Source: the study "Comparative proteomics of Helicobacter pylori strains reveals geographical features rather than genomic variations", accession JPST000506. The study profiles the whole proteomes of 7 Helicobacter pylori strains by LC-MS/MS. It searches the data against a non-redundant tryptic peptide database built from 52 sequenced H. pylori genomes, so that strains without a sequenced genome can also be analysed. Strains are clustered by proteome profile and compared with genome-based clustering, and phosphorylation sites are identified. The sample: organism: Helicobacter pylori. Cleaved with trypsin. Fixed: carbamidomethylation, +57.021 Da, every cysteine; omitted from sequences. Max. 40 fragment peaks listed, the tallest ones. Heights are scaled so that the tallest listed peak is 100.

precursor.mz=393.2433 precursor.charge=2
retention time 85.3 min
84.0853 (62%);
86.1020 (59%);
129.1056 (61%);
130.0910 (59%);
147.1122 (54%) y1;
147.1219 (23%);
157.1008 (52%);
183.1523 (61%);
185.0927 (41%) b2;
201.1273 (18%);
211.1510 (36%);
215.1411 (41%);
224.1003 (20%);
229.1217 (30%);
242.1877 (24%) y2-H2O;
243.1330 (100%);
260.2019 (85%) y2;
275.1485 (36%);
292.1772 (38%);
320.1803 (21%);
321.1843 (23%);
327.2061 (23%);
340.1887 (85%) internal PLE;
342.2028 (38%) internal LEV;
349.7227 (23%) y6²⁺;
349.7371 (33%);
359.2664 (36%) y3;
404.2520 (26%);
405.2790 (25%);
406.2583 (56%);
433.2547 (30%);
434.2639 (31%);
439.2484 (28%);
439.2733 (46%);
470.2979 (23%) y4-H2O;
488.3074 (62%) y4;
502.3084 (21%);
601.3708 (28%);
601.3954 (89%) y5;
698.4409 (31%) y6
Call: SPLEVLK
Match confidence: 80%
Alternative assignments: SPLEVIK (prob. 20%)
I/L variants: identical fragment masses.
Measured neutral mass: 784.472 Da